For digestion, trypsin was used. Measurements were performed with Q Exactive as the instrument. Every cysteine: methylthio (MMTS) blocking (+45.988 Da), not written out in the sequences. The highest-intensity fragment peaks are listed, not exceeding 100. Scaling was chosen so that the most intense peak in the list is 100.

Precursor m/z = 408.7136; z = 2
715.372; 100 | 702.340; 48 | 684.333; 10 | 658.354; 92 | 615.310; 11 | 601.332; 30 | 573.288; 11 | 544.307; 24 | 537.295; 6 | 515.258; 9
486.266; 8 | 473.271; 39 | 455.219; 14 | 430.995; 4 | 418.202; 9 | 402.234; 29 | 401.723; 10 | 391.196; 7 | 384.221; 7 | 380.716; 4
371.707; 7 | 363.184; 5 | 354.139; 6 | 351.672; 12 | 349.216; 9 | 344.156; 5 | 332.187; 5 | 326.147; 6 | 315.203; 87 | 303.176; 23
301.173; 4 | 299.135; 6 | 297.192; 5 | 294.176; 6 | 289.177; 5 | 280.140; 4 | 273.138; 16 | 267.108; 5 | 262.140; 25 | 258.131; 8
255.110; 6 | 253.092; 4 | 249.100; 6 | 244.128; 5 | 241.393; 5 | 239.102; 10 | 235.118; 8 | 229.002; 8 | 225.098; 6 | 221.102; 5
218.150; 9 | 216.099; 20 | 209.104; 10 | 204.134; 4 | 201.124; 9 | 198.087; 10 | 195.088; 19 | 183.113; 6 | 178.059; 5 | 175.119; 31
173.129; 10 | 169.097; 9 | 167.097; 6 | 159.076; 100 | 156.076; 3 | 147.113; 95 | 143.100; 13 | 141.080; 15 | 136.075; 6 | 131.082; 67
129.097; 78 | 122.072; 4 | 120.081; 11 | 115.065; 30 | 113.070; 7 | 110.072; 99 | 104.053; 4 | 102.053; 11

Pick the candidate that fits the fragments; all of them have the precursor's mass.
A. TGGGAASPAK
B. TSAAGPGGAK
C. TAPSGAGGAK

Answer: A, TGGGAASPAK.

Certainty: 99%
Peak labels: 147.113: y1, 218.150: y2, 315.203: y3, 402.234: y4, 473.271: y5, 544.307: y6, 601.332: y7, 301.173: y7²⁺, 658.354: y8, 715.372: y9, 159.076: b2, 216.099: b3, 344.156: b5, 201.124: y2-NH3, 297.192: y3-H2O, 384.221: y4-H2O, 198.087: b3-H2O, 255.110: b4-H2O, 326.147: b5-H2O, 131.082: a2, 169.097: internal-PA